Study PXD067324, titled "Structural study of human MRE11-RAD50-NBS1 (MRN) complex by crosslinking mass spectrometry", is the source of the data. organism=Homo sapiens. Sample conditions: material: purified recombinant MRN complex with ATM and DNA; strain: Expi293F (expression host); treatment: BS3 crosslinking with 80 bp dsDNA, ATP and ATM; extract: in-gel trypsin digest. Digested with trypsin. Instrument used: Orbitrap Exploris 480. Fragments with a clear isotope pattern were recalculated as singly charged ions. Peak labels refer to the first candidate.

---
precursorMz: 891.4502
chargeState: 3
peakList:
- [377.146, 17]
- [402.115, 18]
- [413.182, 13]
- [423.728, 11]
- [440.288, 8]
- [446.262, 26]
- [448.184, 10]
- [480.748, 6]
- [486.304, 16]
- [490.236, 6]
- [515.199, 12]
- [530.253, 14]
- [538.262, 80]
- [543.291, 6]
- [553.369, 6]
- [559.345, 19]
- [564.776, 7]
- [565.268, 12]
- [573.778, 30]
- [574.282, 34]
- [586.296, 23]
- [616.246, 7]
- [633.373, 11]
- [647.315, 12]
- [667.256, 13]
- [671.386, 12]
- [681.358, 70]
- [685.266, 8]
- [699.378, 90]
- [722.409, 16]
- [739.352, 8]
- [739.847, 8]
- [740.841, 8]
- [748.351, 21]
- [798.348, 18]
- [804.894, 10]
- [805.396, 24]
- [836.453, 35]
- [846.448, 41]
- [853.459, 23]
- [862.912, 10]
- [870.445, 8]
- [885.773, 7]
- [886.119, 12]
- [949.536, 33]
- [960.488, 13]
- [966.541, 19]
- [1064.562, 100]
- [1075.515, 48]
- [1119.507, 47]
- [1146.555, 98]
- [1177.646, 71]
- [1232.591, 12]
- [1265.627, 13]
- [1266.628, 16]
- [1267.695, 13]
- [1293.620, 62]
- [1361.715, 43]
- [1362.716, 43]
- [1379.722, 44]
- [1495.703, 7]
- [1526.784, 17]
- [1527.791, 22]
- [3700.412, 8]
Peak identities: 377.146 [int FND], 423.728 [b8++], 446.262 [y4+], 448.184 [int FNDA], 480.748 [b9++], 538.262 [b10++], 559.345 [y5+], 564.776 [b11-H2O++], 565.268 [b11-NH3++], 573.778 [b11++], 574.282 [b11++ M+1], 586.296 [b6+], 647.315 [b12++], 671.386 [a7+], 699.378 [b7+], 722.409 [y6+], 739.352 [b13-H2O++], 748.351 [b13++], 804.894 [b14++], 836.453 [y7+], 846.448 [b8+], 885.773 [precursor-NH3+++], 949.536 [y8+], 960.488 [b9+], 1064.562 [y9+], 1075.515 [b10+], 1146.555 [b11+], 1177.646 [y10+], 1265.627 [a12+], 1266.628 [a12+ M+1], 1293.620 [b12+], 1361.715 [y11-H2O+], 1362.716 [y11-H2O+ M+1], 1379.722 [y11+], 1495.703 [b13+], 1526.784 [y12+], 1527.791 [y12+ M+1]
Candidate peptides:
#1 RPSSGTIFNDAFW(+15.99)LDLNYLEVAK, 0.90
Formula: C123H182N30O37 | Theoretical neutral mass: 2671.3282 Da | Error: +0.2 ppm | From protein: Serine-protein kinase ATM (ATM, Q13315) | Position in protein: 1921-1943 | Organism: Homo sapiens